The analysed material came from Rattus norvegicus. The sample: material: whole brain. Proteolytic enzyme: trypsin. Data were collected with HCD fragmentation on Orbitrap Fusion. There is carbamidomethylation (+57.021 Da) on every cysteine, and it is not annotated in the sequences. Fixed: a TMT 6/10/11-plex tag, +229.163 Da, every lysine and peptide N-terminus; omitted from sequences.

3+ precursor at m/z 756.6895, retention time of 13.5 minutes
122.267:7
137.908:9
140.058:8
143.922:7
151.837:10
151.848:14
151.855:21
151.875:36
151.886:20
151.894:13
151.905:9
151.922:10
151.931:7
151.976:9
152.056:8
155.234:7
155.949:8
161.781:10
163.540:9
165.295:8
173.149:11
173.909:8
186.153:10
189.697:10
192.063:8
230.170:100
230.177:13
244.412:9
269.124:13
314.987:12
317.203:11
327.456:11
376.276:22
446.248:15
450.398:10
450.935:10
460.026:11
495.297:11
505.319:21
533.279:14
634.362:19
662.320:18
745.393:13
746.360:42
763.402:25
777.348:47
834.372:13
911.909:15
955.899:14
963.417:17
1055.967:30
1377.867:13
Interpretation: SESEDGEREQEEEEK
P(correct): 0.99
Calculated mass: 2267.0443 Da
Matched intensity: 47%
Backbone bonds with an ion: 11 of 14
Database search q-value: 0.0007
Precursor neutral mass: 2267.047 Da
Order not fixed by the main ion series: R8-E11
Identified fragments: 376.276 [y1+]; 505.319 [y2+]; 634.362 [y3+]; 763.402 [y4+]; 746.360 [y10++]; 911.909 [y13++]; 317.203 [b1+]; 446.248 [b2+]; 533.279 [b3+]; 662.320 [b4+]; 777.348 [b5+]; 834.372 [b6+]; 963.417 [b7+]; 745.393 [y4-H2O+]; 230.170 [intact tag]